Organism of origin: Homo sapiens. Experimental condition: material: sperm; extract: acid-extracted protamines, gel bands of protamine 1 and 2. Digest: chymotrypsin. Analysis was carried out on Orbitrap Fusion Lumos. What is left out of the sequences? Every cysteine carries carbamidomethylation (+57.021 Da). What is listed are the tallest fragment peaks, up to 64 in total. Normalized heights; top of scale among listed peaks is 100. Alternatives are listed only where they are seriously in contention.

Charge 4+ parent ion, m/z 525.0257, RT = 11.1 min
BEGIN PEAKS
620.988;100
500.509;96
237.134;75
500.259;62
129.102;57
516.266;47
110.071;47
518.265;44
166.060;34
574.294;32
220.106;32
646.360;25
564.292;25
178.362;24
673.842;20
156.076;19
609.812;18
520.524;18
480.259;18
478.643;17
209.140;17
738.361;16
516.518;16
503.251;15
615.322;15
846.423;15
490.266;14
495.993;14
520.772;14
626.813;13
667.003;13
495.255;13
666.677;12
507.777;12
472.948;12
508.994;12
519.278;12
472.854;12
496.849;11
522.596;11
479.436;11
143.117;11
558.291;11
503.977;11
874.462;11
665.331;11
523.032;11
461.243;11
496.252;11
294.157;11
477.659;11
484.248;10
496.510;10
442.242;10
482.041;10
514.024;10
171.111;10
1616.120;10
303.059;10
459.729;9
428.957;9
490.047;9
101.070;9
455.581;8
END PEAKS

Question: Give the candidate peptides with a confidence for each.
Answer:
1. VHGLSKEQASASGAQKGRTQG (confident)

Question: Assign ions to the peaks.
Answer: 461.24 y4 | 518.27 y5 | 646.36 y6 | 495.26 y10^2 | 574.29 y12^2 | 609.81 y13^2 | 673.84 y14^2 | 738.36 y15^2 | 564.29 y17^3 | 620.99 y19^3 | 666.68 y20^3 | 237.13 b2 | 294.16 b3 | 519.28 b10^2 | 626.81 b13^2 | 500.26 y5-H2O | 665.33 y14-NH3^2 | 209.14 a2 | 520.52 parent-H2O^4 | 520.77 parent-NH3^4 | 143.12 int GL-CO | 171.11 int GL | 101.07 immonium Q | 110.07 immonium H

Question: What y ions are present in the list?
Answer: y4, y5, y6, y10, y12, y13, y14, y15, y17, y19 and y20.

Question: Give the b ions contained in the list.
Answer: b2, b3, b10 and b13.